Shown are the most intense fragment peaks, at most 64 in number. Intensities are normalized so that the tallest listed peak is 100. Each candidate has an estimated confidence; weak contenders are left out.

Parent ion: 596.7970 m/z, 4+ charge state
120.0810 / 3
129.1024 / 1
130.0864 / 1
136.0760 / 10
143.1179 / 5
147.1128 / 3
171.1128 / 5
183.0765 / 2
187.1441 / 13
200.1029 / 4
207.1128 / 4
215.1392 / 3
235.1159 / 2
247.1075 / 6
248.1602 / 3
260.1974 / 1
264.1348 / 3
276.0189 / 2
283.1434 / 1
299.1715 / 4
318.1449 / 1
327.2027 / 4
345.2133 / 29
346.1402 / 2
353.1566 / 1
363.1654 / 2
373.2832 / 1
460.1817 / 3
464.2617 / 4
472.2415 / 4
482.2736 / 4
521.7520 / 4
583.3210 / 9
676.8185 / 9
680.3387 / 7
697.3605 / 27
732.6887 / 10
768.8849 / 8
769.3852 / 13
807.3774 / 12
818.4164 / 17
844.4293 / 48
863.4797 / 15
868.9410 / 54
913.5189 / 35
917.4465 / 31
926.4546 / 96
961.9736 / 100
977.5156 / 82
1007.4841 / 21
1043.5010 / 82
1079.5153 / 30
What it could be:
#1 VAQYADTVRPEFYFNTHPTK	very high
Mods: none | Elemental formula: C110H158N28O32 | Monoisotopic mass: 2383.1597 Da | Mass error: -0.3 ppm | Explained intensity: 68% | Cleavages seen: 14 of 19 | Taxon: Homo sapiens | Peptide ends: one end was not made by the enzyme | Residues whose order the peaks leave open: V1-A2, R9-Y13
Marked peaks: 120.0810 [imm(F)]; 129.1024 [y1-H2O]; 130.0864 [y1-NH3]; 136.0760 [imm(Y)]; 143.1179 [a2]; 147.1128 [y1]; 171.1128 [b2]; 200.1029 [internal-AQ]; 248.1602 [y2]; 299.1715 [b3]; 327.2027 [y3-H2O]; 345.2133 [y3]; 353.1566 [internal-NTH]; 363.1654 [internal-AQY]; 464.2617 [y4-H2O]; 482.2736 [y4]; 583.3210 [y5]; 680.3387 [y6-NH3]; 697.3605 [y6]; 768.8849 [y12 2+]; 769.3852 [y12 2+ isotope]; 818.4164 [y13 2+]; 844.4293 [y7]; 868.9410 [y14 2+]; 917.4465 [y15-H2O 2+]; 926.4546 [y15 2+]; 961.9736 [y16 2+]; 1043.5010 [y17 2+]

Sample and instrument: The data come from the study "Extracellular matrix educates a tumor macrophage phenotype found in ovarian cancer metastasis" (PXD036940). Species: Homo sapiens. Recorded for this sample: clinical group: ovarian cancer metastasis; extract: ECM enrichment, urea solubilization, trypsin digest. Protease: trypsin. Measured on Q Exactive.